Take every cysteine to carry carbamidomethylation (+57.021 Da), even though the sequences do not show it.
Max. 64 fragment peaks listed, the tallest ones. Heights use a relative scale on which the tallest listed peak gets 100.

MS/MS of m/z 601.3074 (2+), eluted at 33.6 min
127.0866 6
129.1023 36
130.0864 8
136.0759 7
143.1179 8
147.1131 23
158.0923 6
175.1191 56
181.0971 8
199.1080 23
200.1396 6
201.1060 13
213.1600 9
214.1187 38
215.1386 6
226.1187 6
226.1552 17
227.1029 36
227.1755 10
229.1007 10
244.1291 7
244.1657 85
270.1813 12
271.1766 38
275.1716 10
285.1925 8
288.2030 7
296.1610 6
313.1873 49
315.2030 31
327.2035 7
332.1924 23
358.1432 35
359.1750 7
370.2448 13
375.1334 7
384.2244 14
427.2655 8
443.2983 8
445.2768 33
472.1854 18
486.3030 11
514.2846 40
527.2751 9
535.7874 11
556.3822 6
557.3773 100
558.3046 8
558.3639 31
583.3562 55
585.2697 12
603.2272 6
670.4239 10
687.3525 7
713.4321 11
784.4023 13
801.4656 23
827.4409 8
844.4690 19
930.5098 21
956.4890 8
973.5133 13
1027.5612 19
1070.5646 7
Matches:
1) (+43.01)-MPEMNIKAPK (98%)
Mods: carbamylation on the N-terminus
Formula: C51H88N14O15S2
Theoretical neutral mass: 1200.5995 Da
Share of listed intensity explained: 36%
Protein's organism: Homo sapiens
Neutral mass: 1200.600 Da
Stretches of unproven order: none
Annotated peaks:
244.1657,y2
514.2846,y9^2+
129.1023,y1-H2O
358.1432,internal PEM
315.2030,y3
147.1131,y1
801.4656,y7
930.5098,y8
1027.5612,y9
472.1854,internal PEMN
226.1552,y2-H2O
270.1813,y5-NH3^2+
585.2697,internal PEMNI
670.4239,y6
130.0864,y1-NH3
443.2983,y4
427.2655,internal NIKA
375.1334,internal EMN
327.2035,y6-NH3^2+
359.1750,internal MNI
556.3822,y5

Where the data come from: Sample species: Homo sapiens. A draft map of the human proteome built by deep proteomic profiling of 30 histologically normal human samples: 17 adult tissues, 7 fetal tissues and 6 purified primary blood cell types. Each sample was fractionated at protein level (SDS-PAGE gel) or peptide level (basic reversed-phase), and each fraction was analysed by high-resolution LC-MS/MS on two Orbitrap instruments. Experimental condition: clinical group: histologically normal; time: adult; material: monocytes; extract: basic reversed-phase peptide fractionation; method: basic reversed-phase fractionation, LTQ Orbitrap Elite; fraction: 07. The protease here was trypsin. The peptide ions were fragmented by HCD.